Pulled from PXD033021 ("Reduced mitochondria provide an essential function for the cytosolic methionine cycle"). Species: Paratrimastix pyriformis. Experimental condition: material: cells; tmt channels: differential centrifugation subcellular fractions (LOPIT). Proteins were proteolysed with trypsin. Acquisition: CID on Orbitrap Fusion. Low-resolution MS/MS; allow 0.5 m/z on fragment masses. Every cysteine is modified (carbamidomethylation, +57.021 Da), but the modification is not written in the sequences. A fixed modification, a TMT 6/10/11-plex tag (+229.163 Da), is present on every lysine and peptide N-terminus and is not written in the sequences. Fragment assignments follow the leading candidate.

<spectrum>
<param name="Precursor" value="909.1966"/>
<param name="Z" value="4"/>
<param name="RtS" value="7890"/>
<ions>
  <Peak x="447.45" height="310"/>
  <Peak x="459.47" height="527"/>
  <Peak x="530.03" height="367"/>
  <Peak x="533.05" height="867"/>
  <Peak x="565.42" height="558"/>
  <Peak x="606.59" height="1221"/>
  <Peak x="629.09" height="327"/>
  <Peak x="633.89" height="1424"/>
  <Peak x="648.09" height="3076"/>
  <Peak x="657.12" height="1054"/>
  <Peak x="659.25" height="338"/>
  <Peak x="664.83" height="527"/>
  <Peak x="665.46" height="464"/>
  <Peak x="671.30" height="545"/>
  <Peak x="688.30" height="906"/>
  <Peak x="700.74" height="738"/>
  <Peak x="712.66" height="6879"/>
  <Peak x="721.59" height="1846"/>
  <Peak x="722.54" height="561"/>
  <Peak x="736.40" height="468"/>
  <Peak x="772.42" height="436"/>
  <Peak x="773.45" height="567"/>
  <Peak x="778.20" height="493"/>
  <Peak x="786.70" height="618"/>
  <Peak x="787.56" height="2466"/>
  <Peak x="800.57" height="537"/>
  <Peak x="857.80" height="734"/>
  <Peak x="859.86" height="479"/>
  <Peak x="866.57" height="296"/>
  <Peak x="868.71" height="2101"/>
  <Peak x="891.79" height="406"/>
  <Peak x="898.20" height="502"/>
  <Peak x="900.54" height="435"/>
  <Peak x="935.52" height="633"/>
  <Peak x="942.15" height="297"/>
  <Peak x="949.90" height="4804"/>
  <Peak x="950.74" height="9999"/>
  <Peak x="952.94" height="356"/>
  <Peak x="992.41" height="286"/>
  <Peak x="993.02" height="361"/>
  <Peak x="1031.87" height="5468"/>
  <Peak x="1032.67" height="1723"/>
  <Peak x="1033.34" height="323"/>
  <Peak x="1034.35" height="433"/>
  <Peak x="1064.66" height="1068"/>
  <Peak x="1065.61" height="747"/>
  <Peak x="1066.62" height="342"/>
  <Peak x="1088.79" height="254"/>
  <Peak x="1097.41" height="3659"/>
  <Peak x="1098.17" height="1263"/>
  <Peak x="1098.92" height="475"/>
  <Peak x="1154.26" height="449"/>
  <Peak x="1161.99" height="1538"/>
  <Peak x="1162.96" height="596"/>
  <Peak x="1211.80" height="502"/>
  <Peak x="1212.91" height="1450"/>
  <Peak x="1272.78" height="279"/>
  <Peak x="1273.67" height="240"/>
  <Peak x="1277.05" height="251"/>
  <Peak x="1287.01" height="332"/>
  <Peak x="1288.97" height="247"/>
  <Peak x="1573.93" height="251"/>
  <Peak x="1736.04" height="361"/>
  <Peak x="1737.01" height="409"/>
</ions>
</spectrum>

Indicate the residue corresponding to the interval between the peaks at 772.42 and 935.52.
The distance between the peaks is 163.10, which fits the residue mass of tyrosine (Y), 163.06.

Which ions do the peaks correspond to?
{"y2": 447.45, "y7²⁺": 530.03, "b8²⁺": 533.05, "y8²⁺": 565.42, "b9²⁺": 606.59, "y16³⁺": 633.89, "b10²⁺": 657.12, "y4": 659.25, "y10²⁺": 664.83, "b5": 671.30, "y17³⁺": 688.30, "b11²⁺": 721.59, "b6": 772.42, "y13²⁺": 800.57, "b13²⁺": 868.71, "b7": 935.52, "y16²⁺": 949.90, "y17²⁺ or y25³⁺": 1031.87, "b8": 1064.66, "b8 13C": 1065.61, "y18²⁺": 1097.41, "y19²⁺": 1161.99, "b9": 1211.80}

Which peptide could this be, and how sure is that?
1. ALAGETYEFTEMYPAMEAAAQAENRPDAK, confident

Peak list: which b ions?
b5, b6, b7, b8, b9, b10, b11 and b13.